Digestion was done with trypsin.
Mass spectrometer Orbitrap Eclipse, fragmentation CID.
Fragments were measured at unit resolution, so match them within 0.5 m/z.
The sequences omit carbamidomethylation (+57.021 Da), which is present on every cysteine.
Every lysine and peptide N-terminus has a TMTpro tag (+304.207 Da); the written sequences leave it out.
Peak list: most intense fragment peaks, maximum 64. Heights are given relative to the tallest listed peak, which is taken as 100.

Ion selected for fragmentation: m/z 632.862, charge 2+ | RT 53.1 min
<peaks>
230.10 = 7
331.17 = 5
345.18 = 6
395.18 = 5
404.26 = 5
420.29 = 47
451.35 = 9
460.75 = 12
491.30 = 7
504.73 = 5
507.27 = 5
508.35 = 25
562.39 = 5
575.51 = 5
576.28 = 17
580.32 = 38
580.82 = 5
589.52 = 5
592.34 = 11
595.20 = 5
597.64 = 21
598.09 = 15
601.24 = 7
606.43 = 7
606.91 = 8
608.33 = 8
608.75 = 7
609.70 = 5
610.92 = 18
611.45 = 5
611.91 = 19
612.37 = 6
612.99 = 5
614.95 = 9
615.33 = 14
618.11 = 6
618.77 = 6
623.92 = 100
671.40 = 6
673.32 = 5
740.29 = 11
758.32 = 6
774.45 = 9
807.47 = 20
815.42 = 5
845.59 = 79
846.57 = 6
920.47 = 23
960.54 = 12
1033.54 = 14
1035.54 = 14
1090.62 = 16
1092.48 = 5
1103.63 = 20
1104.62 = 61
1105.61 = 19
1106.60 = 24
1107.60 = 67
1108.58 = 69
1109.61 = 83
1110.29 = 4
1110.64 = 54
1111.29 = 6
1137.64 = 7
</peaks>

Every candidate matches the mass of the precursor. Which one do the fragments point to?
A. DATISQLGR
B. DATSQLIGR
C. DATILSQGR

Answer: B
Matched b and y fragment ions: 10 for A, 12 for B and 8 for C.

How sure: 99%
What each peak is: [(623.92, "parent-H2O^2"), (845.59, "y8"), (420.29, "b1"), (920.47, "b6"), (807.47, "b5"), (1090.62, "b8"), (1033.54, "b7"), (592.34, "b3"), (774.45, "y7"), (491.30, "b2"), (846.57, "y8 iso1"), (345.18, "y3")]